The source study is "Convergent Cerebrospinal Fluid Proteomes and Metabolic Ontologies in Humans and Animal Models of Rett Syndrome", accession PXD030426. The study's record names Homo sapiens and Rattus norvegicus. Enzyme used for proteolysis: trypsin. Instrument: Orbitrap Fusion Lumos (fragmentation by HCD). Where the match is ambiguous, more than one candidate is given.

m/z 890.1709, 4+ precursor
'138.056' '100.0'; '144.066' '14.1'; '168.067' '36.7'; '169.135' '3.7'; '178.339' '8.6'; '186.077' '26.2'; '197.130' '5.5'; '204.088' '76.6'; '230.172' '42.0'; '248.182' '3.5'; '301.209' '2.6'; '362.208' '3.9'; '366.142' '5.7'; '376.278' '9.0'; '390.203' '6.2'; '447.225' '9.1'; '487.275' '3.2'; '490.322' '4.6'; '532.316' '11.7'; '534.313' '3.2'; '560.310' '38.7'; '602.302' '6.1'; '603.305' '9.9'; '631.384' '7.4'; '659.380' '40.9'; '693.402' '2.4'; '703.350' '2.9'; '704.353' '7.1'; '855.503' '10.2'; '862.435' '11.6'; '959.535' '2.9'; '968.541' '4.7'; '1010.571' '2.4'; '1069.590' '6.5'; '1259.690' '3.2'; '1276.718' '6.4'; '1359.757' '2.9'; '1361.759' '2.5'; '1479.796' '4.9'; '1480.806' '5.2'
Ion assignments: no ion series assigned
Best hit: unassigned